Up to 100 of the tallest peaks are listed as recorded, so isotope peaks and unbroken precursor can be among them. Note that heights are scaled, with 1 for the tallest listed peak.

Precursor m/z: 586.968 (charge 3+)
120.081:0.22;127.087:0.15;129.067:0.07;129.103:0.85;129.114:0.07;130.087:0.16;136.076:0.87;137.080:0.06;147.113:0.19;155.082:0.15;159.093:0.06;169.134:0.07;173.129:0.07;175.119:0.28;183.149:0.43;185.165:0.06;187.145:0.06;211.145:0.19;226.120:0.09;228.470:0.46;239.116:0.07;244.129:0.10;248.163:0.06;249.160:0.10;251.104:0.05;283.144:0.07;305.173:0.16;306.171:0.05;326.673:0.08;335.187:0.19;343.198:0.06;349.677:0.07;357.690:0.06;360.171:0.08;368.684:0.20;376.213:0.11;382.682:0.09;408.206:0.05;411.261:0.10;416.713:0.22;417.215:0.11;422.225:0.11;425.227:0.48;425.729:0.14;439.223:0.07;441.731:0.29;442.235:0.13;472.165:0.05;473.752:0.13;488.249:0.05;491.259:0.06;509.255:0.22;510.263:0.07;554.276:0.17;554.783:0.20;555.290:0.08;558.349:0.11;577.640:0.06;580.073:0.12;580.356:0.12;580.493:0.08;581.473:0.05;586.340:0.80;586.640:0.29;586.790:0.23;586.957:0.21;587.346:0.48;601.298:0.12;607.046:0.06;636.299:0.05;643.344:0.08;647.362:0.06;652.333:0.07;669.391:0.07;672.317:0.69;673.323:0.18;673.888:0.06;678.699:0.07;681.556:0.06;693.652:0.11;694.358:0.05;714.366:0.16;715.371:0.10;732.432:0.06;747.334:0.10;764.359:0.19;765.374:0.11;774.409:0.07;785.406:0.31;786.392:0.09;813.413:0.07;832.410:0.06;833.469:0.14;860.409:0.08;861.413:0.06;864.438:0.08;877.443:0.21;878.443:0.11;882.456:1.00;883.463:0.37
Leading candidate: KDKNDYLPLYSSSTK
Certainty: confident
Not ruled out: none in contention
Modifications: none; Calculated monoisotopic mass: 1757.8836 Da; Explained intensity: 43%; Cleavages seen: 11 of 14; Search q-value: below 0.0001; Protein match: Zinc finger protein 148 (ZNF148, Q9UQR1); Observed mass: 1757.882 Da
Peaks accounted for: y8 = 882.46, imm(Y) = 136.08, y1-H2O = 129.10, y6 = 672.32, y8 isotope = 883.46, y7 = 785.41, y8(2+) = 441.73, y5 = 509.26, b7 = 877.44, y3 = 335.19, y1 = 147.11, b6 = 764.36, y6 isotope = 673.32, y1-NH3 = 130.09, y8(2+) isotope = 442.24, b5 = 601.30, y4 = 422.23, b7 isotope = 878.44, b2 = 244.13, b6-NH3 = 747.33, b6(2+) = 382.68, b2-H2O = 226.12, b7-NH3 = 860.41, y8-H2O = 864.44, b7(2+) = 439.22, imm(Y) isotope = 137.08, b7-NH3 isotope = 861.41, y2 = 248.16, y3-H2O(2+) = 159.09

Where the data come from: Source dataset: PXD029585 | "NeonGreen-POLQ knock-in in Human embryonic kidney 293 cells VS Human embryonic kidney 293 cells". organism=Homo sapiens. Protease: trypsin. The fragmentation method was HCD, and the measurements were made on Orbitrap Exploris 480.